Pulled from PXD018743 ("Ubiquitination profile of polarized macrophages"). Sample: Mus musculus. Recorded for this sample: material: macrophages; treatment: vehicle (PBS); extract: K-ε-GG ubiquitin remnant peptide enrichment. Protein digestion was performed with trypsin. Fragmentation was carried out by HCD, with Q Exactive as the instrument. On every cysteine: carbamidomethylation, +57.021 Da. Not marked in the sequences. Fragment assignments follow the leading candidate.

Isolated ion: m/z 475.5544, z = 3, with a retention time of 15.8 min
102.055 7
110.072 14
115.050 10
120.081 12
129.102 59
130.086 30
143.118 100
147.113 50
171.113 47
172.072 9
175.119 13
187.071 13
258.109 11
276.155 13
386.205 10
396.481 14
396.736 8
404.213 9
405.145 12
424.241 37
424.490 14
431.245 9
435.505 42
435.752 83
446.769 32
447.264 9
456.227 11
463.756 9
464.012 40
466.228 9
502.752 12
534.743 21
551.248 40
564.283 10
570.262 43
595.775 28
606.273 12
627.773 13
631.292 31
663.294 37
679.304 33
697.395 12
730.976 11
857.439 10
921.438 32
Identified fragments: [(147.113, "y1"), (276.155, "y2"), (404.213, "y3"), (551.248, "y4"), (679.304, "y5"), (921.438, "y6"), (534.743, "y7 2+"), (570.262, "y8 2+"), (627.773, "y9 2+"), (663.294, "y10 2+"), (171.113, "b2"), (129.102, "y1-H2O"), (130.086, "y1-NH3"), (386.205, "y3-H2O"), (595.775, "y9-CH4SO 2+"), (631.292, "y10-CH4SO 2+"), (143.118, "a2"), (187.071, "int(AD)"), (258.109, "int(QE)"), (405.145, "int(M(ox)QE)"), (102.055, "imm E")]
Rank 1: VADAM(ox)K(gg)QM(ox)QEK (99%)
Precursor error: -1.5 ppm
Explained intensity: 59%
Bonds covered: 10 of 10
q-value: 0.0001
Species: Mus musculus
Observed mass: 1423.641 Da
Stretches of unproven order: none